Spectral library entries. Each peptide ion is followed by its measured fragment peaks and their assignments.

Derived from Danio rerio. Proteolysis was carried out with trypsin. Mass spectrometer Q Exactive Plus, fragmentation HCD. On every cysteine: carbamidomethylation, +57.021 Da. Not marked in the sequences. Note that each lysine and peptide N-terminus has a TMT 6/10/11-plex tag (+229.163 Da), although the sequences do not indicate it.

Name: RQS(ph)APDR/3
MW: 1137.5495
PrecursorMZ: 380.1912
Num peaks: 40
102.055 60
110.072 232
112.087 139 immonium R-NH3
113.071 44
115.087 55
116.071 81
120.081 60
140.143 231
158.093 55 y1-NH3
175.119 411 y1
193.639 141 b1²⁺
213.087 47 internal PD
230.170 101 intact tag
241.454 50
243.672 101
248.181 44
266.139 39
266.692 49
292.179 214 b3-H3PO4²⁺
296.673 41
297.065 39
313.700 60
315.194 45
327.698 97 b4-H3PO4²⁺
330.703 51
332.192 57
332.868 41
341.528 99
347.532 999 precursor-H3PO4³⁺
353.201 59
353.535 469
376.276 100
386.271 45 b1
387.199 244 y3
397.745 61
433.738 165 b6-H3PO4²⁺
442.743 127
458.236 65 y4
527.258 69 y5-H3PO4
637.362 46
Reliability: firm

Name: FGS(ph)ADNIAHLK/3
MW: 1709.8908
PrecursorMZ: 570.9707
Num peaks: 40
110.071 829 immonium H
120.081 62 immonium F
181.108 66 internal AH-CO
209.103 130 internal AH
223.155 74 internal HL-CO
230.170 385 intact tag
251.150 83 internal HL
273.665 106
313.712 563 y3²⁺
345.176 114
349.230 140 y4²⁺
376.275 999 y1
377.239 64 b1
379.687 127
402.197 94
473.328 72
488.356 62
489.359 982 y2
503.281 140 b3-H3PO4
537.679 791
537.976 104
538.312 510 precursor-H3PO4³⁺
543.684 66
544.314 211
544.984 115
545.825 65
562.786 84 b9-H3PO4²⁺
574.317 133 b4-H3PO4
626.417 639 y3
689.344 244 b5-H3PO4
697.454 305 y4
727.450 71
729.402 114
787.321 81 b5
803.387 479 b6-H3PO4
821.396 111
901.363 254 b6
916.472 119 b7-H3PO4
987.509 202 b8-H3PO4
1085.483 98 b8
Reliability: firm